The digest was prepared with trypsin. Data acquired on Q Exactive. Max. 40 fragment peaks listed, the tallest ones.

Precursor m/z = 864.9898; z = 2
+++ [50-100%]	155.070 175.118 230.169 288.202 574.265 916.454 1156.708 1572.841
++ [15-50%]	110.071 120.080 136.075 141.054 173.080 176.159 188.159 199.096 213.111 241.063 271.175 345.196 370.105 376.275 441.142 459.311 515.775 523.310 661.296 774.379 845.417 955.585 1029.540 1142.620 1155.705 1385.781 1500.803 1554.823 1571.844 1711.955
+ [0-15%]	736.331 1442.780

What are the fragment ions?
175.118	y1+
288.202	y2+
955.585	y9+
1155.705	y11+
345.196	b1+
574.265	b3+
661.296	b4+
774.379	b5+
845.417	b6+
916.454	b7+
1029.540	b8+
1142.620	b9+
271.175	y2-NH3+
230.169	whole tag

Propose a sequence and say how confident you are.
{"(+229.16)-DNDSLAALLAVEIR": 0.99}

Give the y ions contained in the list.
y1, y2, y9 and y11.

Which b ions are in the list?
b1, b3, b4, b5, b6, b7, b8 and b9.

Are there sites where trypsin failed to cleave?
No site was missed.

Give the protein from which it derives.
Uncharacterized protein (NEMVEDRAFT_v1g112267, A7SBH3), residues 203 to 216.